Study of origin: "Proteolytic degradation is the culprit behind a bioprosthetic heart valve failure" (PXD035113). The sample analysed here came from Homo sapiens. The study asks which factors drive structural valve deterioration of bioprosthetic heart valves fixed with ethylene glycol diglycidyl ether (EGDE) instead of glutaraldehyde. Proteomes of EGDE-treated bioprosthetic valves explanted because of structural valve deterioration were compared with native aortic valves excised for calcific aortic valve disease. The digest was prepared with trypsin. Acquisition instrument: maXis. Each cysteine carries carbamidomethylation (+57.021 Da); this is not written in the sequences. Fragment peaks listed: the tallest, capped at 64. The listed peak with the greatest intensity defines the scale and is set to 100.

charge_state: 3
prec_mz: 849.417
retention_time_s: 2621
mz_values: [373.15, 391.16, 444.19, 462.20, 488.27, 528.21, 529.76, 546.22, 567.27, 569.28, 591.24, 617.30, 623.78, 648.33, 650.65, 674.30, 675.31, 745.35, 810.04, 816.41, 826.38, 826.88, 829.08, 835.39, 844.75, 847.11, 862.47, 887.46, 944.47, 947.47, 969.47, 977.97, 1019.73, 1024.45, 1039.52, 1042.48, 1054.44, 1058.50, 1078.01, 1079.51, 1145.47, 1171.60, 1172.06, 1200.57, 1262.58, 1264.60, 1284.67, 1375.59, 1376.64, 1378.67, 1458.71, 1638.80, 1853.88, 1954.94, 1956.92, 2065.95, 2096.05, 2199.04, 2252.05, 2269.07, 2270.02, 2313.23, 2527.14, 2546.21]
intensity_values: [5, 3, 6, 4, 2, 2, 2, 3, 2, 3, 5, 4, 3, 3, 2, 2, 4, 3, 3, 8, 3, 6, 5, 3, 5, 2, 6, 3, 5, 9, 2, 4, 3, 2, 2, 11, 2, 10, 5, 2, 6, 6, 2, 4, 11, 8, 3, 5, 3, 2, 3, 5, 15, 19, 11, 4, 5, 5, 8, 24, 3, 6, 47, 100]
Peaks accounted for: 488.27 (y4) | 529.76 (y9++) | 567.27 (b10++) | 617.30 (y5) | 745.35 (y6) | 816.41 (y7) | 944.47 (y8) | 947.47 (b9) | 1058.50 (y9) | 1171.60 (y10) | 1172.06 (b20++) | 1200.57 (b21++) | 1262.58 (b11) | 1284.67 (y11)
Assignment: SM[Oxidation]GGKEDLIWELLNQAQEHFGK - confident, 99%
Modified residues: oxidation on M2; Elemental formula: C112H172N30O36S; Bond coverage: 12 of 21; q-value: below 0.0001; Protein match: Serotransferrin (TF, P02787); Taxon: Homo sapiens; Order not shown by the fragments: S1-I9, H19-F20